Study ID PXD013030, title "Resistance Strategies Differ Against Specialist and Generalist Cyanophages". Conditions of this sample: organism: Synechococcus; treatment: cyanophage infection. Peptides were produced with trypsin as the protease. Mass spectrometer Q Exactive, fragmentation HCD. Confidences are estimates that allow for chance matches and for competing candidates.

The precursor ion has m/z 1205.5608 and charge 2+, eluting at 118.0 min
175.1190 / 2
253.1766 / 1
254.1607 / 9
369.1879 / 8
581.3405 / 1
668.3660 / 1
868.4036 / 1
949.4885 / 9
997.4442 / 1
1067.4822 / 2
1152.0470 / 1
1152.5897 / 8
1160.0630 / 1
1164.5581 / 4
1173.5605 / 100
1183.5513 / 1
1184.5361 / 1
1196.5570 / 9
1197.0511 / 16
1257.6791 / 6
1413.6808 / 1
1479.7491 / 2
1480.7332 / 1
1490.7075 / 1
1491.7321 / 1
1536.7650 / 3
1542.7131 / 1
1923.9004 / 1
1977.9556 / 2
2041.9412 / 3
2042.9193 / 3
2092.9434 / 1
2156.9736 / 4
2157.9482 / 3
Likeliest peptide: RPDVISPGGNAYGEEM[+15.9949]TATC[+57.0215]LR
Conf.: 90%
Mods: oxidation on M16 and carbamidomethylation on C20
Molecular formula: C99H160N30O36S2
Calculated mass: 2409.1053 Da
Matched intensity: 75%
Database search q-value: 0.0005
Order taken from the database: R1-P2, V4-I5, P7-E14, M16-L21
What each peak is:
- y1, 175.1190
- y7, 868.4036
- y8, 997.4442
- y19, 2041.9412
- y20, 2156.9736
- b2, 254.1607
- b3, 369.1879
- b5, 581.3405
- b6, 668.3660
- b14, 1413.6808
- b15, 1542.7131
- prec-64^2, 1173.5605
- prec-18^2, 1196.5570
- prec-17^2, 1197.0511